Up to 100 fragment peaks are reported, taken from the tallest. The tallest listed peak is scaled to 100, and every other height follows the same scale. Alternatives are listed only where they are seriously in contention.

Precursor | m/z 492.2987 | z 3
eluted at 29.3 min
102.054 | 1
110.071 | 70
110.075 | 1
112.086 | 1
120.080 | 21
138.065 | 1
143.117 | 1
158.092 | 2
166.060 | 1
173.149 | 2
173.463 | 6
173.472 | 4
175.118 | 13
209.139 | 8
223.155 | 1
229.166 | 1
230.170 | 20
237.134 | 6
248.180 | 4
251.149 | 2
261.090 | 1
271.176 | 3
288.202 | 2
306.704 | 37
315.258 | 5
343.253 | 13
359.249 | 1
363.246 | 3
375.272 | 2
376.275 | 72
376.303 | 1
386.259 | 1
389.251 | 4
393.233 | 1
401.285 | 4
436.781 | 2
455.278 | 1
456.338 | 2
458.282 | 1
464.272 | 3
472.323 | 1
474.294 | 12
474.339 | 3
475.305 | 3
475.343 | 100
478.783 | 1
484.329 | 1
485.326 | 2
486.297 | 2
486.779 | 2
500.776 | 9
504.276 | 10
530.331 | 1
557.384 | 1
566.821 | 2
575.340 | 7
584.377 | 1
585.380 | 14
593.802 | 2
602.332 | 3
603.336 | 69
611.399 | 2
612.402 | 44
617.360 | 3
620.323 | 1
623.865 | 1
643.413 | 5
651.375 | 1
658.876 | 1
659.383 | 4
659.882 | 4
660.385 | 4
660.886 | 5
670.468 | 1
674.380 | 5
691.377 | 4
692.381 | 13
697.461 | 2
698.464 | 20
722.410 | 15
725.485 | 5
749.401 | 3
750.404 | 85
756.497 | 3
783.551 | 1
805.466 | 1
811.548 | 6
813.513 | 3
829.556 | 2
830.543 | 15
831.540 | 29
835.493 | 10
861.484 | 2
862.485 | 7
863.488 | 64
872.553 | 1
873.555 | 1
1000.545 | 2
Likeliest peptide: [+229.1629]-IMEFLHVK[+229.1629] (very strong)
Modified residues: a TMT 6/10/11-plex tag on the N-terminus and a TMT 6/10/11-plex tag on K8
Precursor mass error: -2.8 ppm
Share of listed intensity explained: 73%
Backbone bonds with an ion: 7 of 7
Protein match: BAH domain-containing protein (CTHT_0067170, G0SGQ3)
Organism: Chaetomium thermophilum
Precursor neutral mass: 1473.874 Da
Residues the ladder does not order: none
Peak labels:
| m/z | ion |
|---|---|
| 102.05 | immonium E |
| 110.07 | immonium H |
| 120.08 | immonium F |
| 209.14 | int(HV-28) |
| 223.16 | int(LH-28) |
| 230.17 | whole tag |
| 237.13 | int(HV) |
| 251.15 | int(LH) |
| 261.09 | int(ME) |
| 306.70 | y3^2 |
| 315.26 | a1 |
| 343.25 | b1 |
| 359.25 | y1-17 |
| 363.25 | y4^2 |
| 376.28 | y1 |
| 436.78 | y5^2 |
| 474.29 | b2 |
| 475.34 | y2 |
| 486.30 | prec-18^3 |
| 500.78 | b6^2 |
| 566.82 | y7^2 |
| 575.34 | a3 |
| 603.34 | b3 |
| 612.40 | y3 |
| 722.41 | a4 |
| 725.49 | y4 |
| 750.40 | b4 |
| 835.49 | a5 |
| 863.49 | b5 |
| 872.55 | y5 |
| 873.56 | y5 isotope |
| 1000.55 | b6 |

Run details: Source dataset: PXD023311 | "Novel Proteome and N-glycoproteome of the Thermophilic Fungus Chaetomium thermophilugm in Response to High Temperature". Source organism: Thermochaetoides thermophila. Conditions of this sample: strain: CGMCC 3.17990; material: mycelium; medium: CCM medium; time: 3 days growth; temperature: 30, 50 and 55 °C mixed in one TMT set; fraction: 5. Digestion protease: trypsin. Acquired on Q Exactive Plus with HCD.